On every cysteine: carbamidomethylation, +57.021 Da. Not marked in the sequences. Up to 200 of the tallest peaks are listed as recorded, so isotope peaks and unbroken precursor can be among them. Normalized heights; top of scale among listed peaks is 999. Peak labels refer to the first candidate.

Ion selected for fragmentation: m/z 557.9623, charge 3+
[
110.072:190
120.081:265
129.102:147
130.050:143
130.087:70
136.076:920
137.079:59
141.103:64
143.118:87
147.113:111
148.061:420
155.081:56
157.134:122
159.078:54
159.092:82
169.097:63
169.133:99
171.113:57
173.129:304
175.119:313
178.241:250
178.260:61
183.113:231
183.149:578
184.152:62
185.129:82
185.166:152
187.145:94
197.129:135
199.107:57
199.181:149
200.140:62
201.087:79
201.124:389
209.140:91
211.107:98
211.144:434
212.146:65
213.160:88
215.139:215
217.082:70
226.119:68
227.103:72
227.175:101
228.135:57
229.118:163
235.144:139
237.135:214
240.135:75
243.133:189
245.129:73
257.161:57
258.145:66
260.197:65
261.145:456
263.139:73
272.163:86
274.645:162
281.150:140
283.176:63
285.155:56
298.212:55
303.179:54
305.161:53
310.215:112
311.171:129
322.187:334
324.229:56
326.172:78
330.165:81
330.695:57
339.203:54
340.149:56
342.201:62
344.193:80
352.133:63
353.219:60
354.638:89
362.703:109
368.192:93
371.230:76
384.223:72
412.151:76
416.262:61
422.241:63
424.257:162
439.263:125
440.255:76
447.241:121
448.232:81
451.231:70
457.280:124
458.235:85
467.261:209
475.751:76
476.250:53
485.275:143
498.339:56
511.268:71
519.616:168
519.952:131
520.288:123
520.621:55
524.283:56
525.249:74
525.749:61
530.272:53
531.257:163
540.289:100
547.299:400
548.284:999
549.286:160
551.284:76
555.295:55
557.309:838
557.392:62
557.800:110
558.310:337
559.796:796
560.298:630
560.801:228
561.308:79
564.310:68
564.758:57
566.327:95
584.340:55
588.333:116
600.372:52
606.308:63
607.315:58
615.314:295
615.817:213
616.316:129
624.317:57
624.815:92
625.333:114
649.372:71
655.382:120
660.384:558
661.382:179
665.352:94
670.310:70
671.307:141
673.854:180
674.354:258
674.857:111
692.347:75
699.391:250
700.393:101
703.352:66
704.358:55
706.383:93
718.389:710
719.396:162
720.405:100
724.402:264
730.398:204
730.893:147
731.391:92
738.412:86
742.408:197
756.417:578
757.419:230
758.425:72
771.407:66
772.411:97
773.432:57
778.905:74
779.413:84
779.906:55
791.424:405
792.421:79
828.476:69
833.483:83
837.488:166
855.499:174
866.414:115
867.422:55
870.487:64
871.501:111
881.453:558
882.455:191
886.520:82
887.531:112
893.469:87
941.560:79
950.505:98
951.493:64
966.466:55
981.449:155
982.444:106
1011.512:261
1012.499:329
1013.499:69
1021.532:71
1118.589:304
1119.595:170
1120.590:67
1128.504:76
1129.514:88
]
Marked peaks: imm(H) 110.072; imm(F) 120.081; imm(Y) 136.076; imm(Y) M+1 137.079; y1 175.119; a2 209.140; y3++ 226.119; b2 237.135; y4++ 274.645; y2-NH3 305.161; int. VPGG 311.171; y2 322.187; b7++ 330.695; int. MYG 352.133; int. PGGVL 424.257; b5 448.232; y3 451.231; y4-H2O 530.272; y4-NH3 531.257; b6 547.299; y4 548.284; y4 M+1 549.286; int. PGGVLM 555.295; b7 660.384; b7 M+1 661.382; y6 718.389; y6 M+1 719.396; y6 M+2 720.405; b8 791.424; b8 M+1 792.421; y7 881.453; y7 M+1 882.455; b10 1011.512; y8 1012.499; y8 M+1 1013.499
Match: HVPGGVLMYGIPEFR (very high, 99%)
Mods: none | Chemical formula: C78H118N20O19S | Calculated mass: 1670.8603 Da | Mass error: +2.9 ppm | Explained intensity: 29% | Cleavages seen: 11 of 14 | Cleavage: one end was not made by the enzyme | Order taken from the database: H1-V2, P3-G5

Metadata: The sample was prepared from Moorella thermoacetica ATCC 39073. Experimental condition: strain: ATCC 39073. The digestion used trypsin. These are HCD spectra acquired on Orbitrap Fusion Lumos.